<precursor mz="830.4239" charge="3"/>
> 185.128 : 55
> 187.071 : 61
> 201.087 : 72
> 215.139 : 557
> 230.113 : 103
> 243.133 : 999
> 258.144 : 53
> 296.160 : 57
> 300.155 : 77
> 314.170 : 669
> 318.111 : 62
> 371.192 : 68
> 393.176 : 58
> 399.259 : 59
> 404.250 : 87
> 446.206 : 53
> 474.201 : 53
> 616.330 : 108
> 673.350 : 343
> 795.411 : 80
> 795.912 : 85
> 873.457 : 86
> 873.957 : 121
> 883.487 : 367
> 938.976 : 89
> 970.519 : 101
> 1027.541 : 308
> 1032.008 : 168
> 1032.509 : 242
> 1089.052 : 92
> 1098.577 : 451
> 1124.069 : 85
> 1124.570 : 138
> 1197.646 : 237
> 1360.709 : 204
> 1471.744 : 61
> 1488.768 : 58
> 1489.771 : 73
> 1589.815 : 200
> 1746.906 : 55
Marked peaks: 185.128 AL internal | 187.071 GE internal | 201.087 EA internal | 215.139 a2 | 230.113 TQ internal | 243.133 b2 | 258.144 y2-H2O | 296.160 b3-H2O | 300.155 y5-NH3++ | 314.170 b3 | 318.111 GEM internal | 371.192 EALG internal | 393.176 TQY internal | 404.250 y3 | 616.330 y5 | 673.350 y6 | 795.411 y15++ | 795.912 y15++ isotope | 873.457 y17++ | 873.957 y17++ isotope | 883.487 y8 | 938.976 y18++ | 970.519 y9 | 1027.541 y10 | 1032.008 y20++ | 1032.509 y20++ isotope | 1098.577 y11 | 1124.069 y22++ | 1124.570 y22++ isotope | 1197.646 y12 | 1360.709 y13 | 1471.744 y14-NH3 | 1488.768 y14 | 1489.771 y14 isotope | 1589.815 y15
Candidate: IEALGEMGVTQYVAGSPIGPDKEK (confident)
Mods: none
Molecular formula: C109H177N27O37S
Calculated mass: 2488.2519 Da
Precursor error: -0.8 ppm
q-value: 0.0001
Neutral mass: 2488.250 Da
Residues the ladder does not order: I1-E2, G5-E6, G8-V9, P17-I18, P20-D21, K22-K24

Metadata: Digested with trypsin. The spectra come from Q Exactive, and fragmentation was by HCD.